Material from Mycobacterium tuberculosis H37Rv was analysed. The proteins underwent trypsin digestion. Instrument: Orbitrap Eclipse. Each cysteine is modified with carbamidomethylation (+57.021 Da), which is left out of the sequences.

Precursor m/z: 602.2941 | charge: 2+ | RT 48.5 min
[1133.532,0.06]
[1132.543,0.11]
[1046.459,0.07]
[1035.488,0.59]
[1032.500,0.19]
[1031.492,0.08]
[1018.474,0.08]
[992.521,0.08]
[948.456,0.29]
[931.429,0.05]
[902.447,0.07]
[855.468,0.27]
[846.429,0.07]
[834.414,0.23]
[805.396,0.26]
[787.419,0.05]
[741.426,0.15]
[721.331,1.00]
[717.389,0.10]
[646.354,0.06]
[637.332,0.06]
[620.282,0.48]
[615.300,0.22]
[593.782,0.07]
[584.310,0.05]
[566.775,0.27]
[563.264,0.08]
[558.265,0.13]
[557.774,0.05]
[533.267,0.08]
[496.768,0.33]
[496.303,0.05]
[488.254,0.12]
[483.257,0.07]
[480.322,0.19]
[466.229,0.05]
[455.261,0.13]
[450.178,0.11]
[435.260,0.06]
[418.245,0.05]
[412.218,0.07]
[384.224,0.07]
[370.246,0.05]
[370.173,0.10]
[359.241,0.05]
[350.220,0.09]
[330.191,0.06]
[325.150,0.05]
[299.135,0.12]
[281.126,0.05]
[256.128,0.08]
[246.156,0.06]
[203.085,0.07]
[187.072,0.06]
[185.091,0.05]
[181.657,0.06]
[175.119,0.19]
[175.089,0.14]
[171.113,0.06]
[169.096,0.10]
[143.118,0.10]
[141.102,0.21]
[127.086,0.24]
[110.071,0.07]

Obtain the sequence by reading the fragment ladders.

Precursor (2+) at m/z 602.2941: neutral mass 1202.574 Da.

y ions: C-terminus first, starting mass water plus a proton (19.018):
y1 175.119: +156.101 = R
y3 450.178: +275.059 = possibly C(+57.02) + D (order not shown)
y4 563.264: +113.086 = L/I
y5 620.282: +57.018 = G
y6 721.331: +101.049 = T
y7 834.414: +113.083 = L/I
y8 948.456: +114.042 = N
y9 1035.488: +87.032 = S
y10 1132.543: +97.055 = P
Final y -> MH+: 71.04 = A

Series: b; read from: N-terminus; start: a proton (1.007):
b2 169.096: +168.089 = possibly A + P (order not shown)
b3 256.128: +87.032 = S
b4 370.173: +114.045 = N
b5 483.257: +113.084 = L/I
b6 584.310: +101.053 = T

Sequence with mass gaps: APSNLTGL{275.059}R. L is written for L/I.

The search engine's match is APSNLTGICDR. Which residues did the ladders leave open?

275.059 = C(+57.02)D (calculated 275.058)
The whole peptide comes to 1202.571 Da, against 1202.574 measured.

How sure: 99%
Fragment ions: 141.102 [a2], 143.118 [GI-CO internal], 169.096 [b2], 171.113 [GI internal], 175.119 [y1], 185.091 [PS internal], 256.128 [b3], 281.126 [PSN-H2O internal], 299.135 [PSN internal], 370.173 [b4], 412.218 [PSNL internal], 450.178 [y3], 455.261 [a5], 466.229 [b5-NH3], 483.257 [b5], 557.774 [y10-H2O²⁺], 558.265 [y10-NH3²⁺], 563.264 [y4], 566.775 [y10²⁺], 584.310 [b6], 593.782 [parent-NH3²⁺], 620.282 [y5], 721.331 [y6], 834.414 [y7], 931.429 [y8-NH3], 948.456 [y8], 1035.488 [y9], 1132.543 [y10]